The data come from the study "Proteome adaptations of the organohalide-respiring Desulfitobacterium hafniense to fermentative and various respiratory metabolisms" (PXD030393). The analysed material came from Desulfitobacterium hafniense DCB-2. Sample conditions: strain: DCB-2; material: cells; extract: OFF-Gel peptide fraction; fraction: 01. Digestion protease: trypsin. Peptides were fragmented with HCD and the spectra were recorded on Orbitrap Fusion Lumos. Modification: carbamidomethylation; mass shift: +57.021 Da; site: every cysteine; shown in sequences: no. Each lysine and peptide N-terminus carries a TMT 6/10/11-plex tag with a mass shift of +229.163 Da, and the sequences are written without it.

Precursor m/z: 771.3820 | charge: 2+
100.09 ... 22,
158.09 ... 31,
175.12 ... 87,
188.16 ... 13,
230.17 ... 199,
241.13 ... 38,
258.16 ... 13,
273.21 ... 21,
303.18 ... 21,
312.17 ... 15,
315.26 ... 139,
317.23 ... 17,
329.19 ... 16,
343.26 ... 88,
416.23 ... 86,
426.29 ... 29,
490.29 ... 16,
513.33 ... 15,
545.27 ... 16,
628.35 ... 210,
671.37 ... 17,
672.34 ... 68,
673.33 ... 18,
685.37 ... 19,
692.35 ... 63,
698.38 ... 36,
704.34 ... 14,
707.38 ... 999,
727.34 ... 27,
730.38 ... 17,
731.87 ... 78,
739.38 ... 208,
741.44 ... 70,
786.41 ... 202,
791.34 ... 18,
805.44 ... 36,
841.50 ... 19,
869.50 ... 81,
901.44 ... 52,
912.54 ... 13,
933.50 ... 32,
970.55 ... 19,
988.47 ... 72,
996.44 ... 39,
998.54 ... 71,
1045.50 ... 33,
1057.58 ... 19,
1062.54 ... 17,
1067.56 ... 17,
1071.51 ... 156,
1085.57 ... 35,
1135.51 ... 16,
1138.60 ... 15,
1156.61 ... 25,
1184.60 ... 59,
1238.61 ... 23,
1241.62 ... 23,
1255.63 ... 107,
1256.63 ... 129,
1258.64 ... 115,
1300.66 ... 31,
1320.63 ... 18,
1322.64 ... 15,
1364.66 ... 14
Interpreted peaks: 158.09 y1-NH3, 175.12 y1, 230.17 tag ion, 258.16 y2-CH4SO, 315.26 a1, 329.19 y3-CH4SO, 343.26 b1, 416.23 y4-CH4SO, 426.29 b2-CH4SO, 490.29 b2, 513.33 b3-CH4SO, 545.27 y5-CH4SO, 628.35 b4-CH4SO, 673.33 y6-CH4SO, 692.35 b4, 739.38 p-CH4SO++, 741.44 b5-CH4SO, 786.41 y7-CH4SO, 805.44 b5, 869.50 b6-CH4SO, 901.44 y8-CH4SO, 933.50 b6, 988.47 y9-CH4SO, 998.54 b7-CH4SO, 1062.54 b7, 1085.57 b8-CH4SO, 1135.51 y10-CH4SO, 1156.61 b9-CH4SO
Hits:
1. LM(+15.99)SDLQESAM(+15.99)R | 90%
Formula: C59[13C]4H109N16[15N]O23S2 | Theoretical neutral mass: 1540.7428 Da | Precursor error: +4.3 ppm | Cleavages seen: 7 of 10 | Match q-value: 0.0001 | Precursor neutral mass: 1540.749 Da | Residues the ladder does not order: S3-D4, S8-M10